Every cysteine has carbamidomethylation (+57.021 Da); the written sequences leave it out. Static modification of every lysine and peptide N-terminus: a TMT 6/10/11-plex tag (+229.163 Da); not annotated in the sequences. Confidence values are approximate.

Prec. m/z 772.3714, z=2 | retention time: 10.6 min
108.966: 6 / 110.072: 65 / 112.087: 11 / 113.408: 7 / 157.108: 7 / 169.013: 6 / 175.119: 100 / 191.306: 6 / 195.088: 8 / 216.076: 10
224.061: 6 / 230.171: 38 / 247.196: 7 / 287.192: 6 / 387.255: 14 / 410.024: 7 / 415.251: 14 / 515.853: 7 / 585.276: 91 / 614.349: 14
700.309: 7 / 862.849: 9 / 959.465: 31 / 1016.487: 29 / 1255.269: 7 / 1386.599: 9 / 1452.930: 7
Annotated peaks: 175.12 (y1 +R), 585.28 (y5), 287.19 (b1 +G), 415.25 (b2 +Q), 614.35 (b4 +AQ), 959.47 (b7 +TED), 1016.49 (b8 +G), 157.11 (y1-H2O), 387.26 (a2), 195.09 (internal-GH), 110.07 (immonium H), 112.09 (immonium R-NH3), 230.17 (cleaved tag)
Top hit: GQAQTEDGHTDR
Probability correct: 99%
Other possibilities: none found
Modifications: only the fixed ones
Elemental formula: C58[13C]4H99N20[15N]O25
Theoretical neutral mass: 1542.7226 Da
Precursor mass error: +3.7 ppm
Explained intensity: 81%
Cleavages seen: 6 of 11
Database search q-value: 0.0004
Protein: Nuclear prelamin A recognition factor (Narf, Q9CYQ7)
Protein's organism: Mus musculus
Measured neutral mass: 1542.728 Da
Residues the ladder does not order: A3-Q4, T5-D7, H9-D11

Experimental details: Origin (species): Mus musculus. Sample conditions: material: skeletal muscle. Enzyme used for proteolysis: trypsin. The experiment used Q Exactive HF as its mass spectrometer.